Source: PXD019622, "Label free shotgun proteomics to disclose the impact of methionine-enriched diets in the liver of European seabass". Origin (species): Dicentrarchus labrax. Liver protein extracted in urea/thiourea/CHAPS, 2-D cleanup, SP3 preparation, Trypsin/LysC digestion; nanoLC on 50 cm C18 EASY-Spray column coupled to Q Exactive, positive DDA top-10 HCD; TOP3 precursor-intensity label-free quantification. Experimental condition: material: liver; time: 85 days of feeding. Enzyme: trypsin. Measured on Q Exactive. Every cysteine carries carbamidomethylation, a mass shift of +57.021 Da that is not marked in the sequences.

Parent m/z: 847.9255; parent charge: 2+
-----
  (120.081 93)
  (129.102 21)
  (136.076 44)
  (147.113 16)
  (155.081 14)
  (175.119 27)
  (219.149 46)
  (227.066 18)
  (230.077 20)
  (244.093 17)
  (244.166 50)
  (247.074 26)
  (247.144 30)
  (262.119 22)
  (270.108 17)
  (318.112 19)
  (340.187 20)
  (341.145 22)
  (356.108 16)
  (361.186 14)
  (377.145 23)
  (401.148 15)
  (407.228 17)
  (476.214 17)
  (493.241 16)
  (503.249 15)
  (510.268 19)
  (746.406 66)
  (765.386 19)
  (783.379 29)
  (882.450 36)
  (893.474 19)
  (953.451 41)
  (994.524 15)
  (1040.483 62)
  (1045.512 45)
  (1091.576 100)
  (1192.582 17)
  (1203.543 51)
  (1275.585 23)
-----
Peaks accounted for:
- 147.113: y1
- 244.166: y2
- 407.228: y3
- 746.406: y6
- 893.474: y7
- 994.524: y8
- 1091.576: y9
- 247.144: b2
- 361.186: b3
- 476.214: b4
- 129.102: y1-H2O
- 219.149: a2
- 230.077: int(ND)
- 244.093: int(DQ)
- 262.119: int(FN)
- 340.187: int(PLE)
- 341.145: int(DQP)
- 377.145: int(FND)
- 503.249: int(PLEY)
- 120.081: imm. F
- 136.076: imm. Y
ID: VFNDQPTFPLEYPK (0.99)
Monoisotopic mass: 1693.8352 Da; Share of listed intensity explained: 57%; Backbone bonds with an ion: 10 of 13; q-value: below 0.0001; Stretches of unproven order: V1-F2, P9-E11
Probably co-isolated: MDATAYSGMASEFGVR (2+, m/z 846.87): y1 175.119, b2 247.074, b3 318.112, y7 765.386, y9 953.451, y10 1040.483, y11 1203.543